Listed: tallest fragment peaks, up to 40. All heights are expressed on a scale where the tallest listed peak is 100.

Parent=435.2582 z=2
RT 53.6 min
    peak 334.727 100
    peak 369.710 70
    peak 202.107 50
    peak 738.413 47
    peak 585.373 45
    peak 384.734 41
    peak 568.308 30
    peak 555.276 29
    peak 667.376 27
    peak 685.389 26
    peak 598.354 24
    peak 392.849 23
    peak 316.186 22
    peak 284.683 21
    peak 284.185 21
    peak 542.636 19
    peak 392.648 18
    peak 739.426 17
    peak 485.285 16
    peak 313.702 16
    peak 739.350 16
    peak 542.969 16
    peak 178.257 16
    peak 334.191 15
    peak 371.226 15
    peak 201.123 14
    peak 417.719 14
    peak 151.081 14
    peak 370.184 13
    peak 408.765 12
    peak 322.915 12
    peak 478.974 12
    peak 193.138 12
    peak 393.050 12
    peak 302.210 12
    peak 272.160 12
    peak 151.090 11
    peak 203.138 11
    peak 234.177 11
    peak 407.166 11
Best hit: TVAPAQVAL, high, 99%
Calculated mass: 868.5018 Da
Mass error: +0.0 ppm
Intensity explained: 19%
Organism: Homo sapiens
Assigned peaks: 738.413 (b8), 568.308 (b6), 667.376 (b7), 598.354 (y6), 201.123 (b2), 302.210 (y3), 272.160 (b3), 203.138 (y2)

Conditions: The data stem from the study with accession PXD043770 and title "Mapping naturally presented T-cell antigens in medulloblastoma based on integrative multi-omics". The analysed material came from Homo sapiens. The sample: material: brain tumor tissue; clinical group: medulloblastoma; extract: HLA class I immunoprecipitation (W6/32). No protease was added before measurement. MS instrument: Orbitrap Fusion Lumos | fragmentation: CID.